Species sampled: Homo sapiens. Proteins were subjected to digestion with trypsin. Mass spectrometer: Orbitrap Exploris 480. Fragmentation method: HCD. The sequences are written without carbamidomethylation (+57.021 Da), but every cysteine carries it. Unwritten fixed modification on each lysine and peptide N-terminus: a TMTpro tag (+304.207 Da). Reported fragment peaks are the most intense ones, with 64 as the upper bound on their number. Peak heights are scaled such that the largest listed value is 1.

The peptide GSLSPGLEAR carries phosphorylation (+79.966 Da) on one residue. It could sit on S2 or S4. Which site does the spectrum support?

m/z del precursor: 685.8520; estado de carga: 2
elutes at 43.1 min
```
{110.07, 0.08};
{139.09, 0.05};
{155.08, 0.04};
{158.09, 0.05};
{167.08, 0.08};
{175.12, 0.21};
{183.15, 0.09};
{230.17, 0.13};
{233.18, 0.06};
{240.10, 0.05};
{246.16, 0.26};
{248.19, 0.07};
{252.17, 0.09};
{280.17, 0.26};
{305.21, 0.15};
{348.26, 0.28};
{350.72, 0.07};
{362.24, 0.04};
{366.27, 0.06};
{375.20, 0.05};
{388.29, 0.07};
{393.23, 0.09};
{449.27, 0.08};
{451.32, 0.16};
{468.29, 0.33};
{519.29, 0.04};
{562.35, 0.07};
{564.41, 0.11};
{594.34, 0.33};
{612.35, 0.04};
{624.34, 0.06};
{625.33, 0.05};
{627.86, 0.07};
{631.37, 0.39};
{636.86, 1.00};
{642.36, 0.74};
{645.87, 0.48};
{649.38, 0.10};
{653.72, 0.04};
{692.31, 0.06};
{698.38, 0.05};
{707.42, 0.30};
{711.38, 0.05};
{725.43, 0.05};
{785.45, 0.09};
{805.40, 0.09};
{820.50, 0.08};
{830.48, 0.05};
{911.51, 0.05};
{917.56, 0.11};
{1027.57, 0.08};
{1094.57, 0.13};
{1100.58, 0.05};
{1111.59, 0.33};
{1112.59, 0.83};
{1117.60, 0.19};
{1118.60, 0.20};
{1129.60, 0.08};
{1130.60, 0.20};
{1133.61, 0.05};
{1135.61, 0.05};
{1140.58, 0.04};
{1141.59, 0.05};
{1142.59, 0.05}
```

Looking at b2 at 449.27 and b3 at 562.35, the match is with S4, not with S2. It is on S4, making the peptide GSLS[Phospho]PGLEAR.

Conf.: 0.99
Fragment ions:
ion	m/z
y1-NH3	158.09
y1	175.12
y2	246.16
tag ion	305.21
b1	362.24
y3	375.20
b2	449.27
b3	562.35
y6-H2O	624.34
y6-NH3	625.33
b4-H3PO4	631.37
parent-H3PO4^2	636.86
y6	642.36
y7-H3PO4	711.38
b6-H3PO4	785.45
b8-H3PO4	1027.57